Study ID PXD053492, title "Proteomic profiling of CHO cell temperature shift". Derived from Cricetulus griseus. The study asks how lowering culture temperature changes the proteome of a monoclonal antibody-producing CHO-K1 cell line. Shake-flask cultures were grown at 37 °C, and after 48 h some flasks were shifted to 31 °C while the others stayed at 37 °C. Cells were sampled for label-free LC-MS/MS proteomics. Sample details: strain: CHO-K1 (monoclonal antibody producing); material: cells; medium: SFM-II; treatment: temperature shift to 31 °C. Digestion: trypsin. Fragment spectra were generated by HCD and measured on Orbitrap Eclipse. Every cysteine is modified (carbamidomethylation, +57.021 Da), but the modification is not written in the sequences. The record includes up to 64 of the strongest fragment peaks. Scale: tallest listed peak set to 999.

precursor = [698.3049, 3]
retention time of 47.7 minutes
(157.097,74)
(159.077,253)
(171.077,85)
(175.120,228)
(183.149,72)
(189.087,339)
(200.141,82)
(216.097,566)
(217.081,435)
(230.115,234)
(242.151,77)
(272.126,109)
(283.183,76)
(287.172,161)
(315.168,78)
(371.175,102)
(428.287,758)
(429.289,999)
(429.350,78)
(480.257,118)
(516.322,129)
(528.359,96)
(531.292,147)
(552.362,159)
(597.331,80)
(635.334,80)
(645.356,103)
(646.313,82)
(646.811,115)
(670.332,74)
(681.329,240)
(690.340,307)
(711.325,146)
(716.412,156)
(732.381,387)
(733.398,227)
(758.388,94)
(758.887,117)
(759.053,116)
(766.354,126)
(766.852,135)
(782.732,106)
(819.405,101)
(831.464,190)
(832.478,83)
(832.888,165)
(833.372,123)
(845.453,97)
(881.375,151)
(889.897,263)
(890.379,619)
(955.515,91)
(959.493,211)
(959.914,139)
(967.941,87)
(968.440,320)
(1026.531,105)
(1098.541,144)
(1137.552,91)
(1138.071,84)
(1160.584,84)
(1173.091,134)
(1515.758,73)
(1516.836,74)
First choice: SAGVDDQENW(+31.99)NEGKENIR (fairly high, 85%)
Modifications: dioxidation on W10 | Formula: C84H129N27O36 | Calculated mass: 2091.9094 Da | Residues the ladder does not order: S1-A2, D5-E8, N9-W10, G13-K14, E15-I17
Assignments: 175.120: y1, 531.292: y4, 716.412: y6, 845.453: y7, 959.493: y8, 480.257: y8^2+, 646.313: y10^2+, 889.897: y14^2+, 967.941: y16^2+, 159.077: b2, 216.097: b3, 315.168: b4, 959.914: b17^2+, 766.354: y12-NH3^2+, 881.375: y14-NH3^2+, 287.172: a4, 272.126: internal GVD, 646.811: y10^2+ M+1, 766.852: y12-NH3^2+ M+1